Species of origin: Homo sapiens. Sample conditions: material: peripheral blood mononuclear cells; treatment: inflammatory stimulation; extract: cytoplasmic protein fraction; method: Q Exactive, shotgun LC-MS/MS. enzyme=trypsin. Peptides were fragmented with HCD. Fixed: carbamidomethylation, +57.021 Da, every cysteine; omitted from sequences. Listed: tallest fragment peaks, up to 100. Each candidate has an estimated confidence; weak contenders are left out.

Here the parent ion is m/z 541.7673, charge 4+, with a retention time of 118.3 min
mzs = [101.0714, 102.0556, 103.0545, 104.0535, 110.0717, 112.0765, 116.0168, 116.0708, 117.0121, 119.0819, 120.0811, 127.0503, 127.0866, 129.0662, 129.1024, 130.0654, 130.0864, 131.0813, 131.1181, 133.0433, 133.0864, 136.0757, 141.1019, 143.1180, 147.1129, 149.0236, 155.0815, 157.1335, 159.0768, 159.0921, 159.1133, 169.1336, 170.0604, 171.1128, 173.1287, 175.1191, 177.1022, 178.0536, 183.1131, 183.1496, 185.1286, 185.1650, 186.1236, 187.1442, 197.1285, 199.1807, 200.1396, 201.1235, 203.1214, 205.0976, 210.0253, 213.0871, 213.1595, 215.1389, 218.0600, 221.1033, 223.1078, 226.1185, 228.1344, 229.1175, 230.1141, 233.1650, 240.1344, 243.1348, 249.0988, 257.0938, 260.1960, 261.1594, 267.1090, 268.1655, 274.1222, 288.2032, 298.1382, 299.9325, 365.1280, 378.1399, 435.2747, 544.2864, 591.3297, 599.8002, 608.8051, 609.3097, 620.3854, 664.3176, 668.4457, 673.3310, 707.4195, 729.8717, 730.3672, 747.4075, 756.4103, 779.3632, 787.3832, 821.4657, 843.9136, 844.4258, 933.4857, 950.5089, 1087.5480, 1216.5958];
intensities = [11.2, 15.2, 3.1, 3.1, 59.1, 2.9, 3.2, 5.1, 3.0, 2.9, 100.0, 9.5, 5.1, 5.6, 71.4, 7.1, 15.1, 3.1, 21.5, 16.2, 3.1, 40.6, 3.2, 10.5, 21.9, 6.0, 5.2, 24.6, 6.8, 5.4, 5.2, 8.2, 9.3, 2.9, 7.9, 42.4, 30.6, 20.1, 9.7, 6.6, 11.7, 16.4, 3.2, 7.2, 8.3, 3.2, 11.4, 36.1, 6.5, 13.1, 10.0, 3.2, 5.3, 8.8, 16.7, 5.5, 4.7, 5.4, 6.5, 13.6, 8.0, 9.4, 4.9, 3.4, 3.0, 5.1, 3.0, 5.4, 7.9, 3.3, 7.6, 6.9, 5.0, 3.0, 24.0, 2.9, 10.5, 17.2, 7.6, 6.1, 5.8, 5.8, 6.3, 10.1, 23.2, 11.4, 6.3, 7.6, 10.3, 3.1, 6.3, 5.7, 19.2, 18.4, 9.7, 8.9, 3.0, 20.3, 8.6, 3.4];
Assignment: ICGFLDIEEHENSGKFLR
Chance of being right: 0.99
Close rivals: none
Chemical formula: C95H146N26O30S | Monoisotopic mass: 2163.0419 Da | Error: -0.8 ppm | Bond coverage: 14 of 17 | Source protein: Pleckstrin homology domain-containing family A member 2 (PLEKHA2, Q9HB19) | Species: Homo sapiens | Measured neutral mass: 2163.040 Da
What each peak is: Imm-E (102.0556), Imm-H (110.0717), Imm-F (120.0811), Imm-C(cam) (133.0433), y_1 (175.1191), b_2 (274.1222), y_2 (288.2032), int CGF (365.1280), y_3 (435.2747), y_9^2 (544.2864), y_10-H2O^2 (599.8002), y_10^2 (608.8051), y_10^2+i (609.3097), y_5 (620.3854), y_11-H2O^2 (664.3176), y_11^2 (673.3310), y_6 (707.4195), y_12^2 (729.8717), y_12^2+i (730.3672), y_13^2 (787.3832), y_7 (821.4657), y_14^2 (843.9136), y_8-NH3 (933.4857), y_8 (950.5089), y_9 (1087.5480), y_10 (1216.5958)